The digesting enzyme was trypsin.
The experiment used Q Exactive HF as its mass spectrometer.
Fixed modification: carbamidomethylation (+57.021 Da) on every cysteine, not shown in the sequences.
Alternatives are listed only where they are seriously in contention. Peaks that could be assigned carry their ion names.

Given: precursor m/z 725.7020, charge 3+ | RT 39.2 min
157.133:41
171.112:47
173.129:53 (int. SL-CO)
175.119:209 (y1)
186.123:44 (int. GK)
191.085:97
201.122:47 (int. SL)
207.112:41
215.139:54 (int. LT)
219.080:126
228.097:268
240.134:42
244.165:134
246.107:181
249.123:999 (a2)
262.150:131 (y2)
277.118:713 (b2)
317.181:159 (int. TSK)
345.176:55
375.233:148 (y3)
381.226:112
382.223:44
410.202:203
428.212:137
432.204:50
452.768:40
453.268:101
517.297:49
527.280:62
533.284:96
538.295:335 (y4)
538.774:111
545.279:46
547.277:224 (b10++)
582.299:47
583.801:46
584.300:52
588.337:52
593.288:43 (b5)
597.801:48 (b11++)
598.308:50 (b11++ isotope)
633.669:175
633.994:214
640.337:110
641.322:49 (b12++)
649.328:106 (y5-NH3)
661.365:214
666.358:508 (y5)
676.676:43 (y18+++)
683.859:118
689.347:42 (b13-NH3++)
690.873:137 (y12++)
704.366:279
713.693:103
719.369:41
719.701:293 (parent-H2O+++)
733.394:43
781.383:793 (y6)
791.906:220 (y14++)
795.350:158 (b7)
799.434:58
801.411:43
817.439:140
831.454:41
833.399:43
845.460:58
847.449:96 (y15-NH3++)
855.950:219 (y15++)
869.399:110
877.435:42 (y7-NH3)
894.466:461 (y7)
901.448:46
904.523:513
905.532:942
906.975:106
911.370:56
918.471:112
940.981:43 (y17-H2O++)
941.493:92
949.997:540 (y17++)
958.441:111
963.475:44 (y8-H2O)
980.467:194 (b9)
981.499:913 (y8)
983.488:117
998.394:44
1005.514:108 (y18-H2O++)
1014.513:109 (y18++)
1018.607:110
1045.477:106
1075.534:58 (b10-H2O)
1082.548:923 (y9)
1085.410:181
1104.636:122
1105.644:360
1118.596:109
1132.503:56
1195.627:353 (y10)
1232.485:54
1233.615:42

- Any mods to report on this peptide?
  No reportable modification.

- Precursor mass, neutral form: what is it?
  M = (m/z − 1.00728) × 3 = 2174.084 Da.

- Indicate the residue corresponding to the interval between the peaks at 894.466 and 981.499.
  For a gap of 87.033, the match is serine (S), with residue mass 87.032.

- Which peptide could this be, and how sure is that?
  FETSKSDGKLTSLDQYISR (firm)